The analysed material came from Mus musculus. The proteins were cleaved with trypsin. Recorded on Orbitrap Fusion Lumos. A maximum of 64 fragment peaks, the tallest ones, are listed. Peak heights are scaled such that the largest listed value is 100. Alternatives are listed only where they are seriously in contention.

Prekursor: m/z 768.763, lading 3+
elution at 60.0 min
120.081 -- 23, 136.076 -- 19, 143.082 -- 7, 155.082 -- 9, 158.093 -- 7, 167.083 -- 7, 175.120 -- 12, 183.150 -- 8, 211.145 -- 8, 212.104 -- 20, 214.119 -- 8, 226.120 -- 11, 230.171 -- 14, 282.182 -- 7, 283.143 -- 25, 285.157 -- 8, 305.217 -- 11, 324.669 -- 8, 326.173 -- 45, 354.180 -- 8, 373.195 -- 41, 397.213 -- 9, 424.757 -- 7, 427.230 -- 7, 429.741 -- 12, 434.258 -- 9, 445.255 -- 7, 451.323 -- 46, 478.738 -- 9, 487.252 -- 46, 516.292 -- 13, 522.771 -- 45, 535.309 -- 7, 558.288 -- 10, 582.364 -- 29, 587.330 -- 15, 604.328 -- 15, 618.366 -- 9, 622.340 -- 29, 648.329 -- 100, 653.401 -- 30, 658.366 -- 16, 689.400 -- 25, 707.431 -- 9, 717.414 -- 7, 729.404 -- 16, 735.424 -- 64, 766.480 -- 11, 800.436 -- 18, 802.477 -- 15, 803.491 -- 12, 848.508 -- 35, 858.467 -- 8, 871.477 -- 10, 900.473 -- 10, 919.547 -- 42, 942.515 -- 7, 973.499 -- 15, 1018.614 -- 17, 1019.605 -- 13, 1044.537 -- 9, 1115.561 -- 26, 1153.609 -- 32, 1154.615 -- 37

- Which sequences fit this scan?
  (tmtpro)-NNDPLDAAIFYLAMK(tmtpro) (confident, 99%)

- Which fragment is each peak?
  b3: 648.329
y1: 451.323
DPL internal: 326.173
y3: 653.401
y2: 582.364
b8: 1115.561
immonium F: 120.081
immonium Y: 136.076
b6: 973.499
y4: 766.480
whole tag: 305.217
b7: 1044.537
PLDA internal: 397.213
b5: 858.467

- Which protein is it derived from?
  DmX-like protein 1 (Dmxl1, Q6PNC0), residues 1631 to 1645.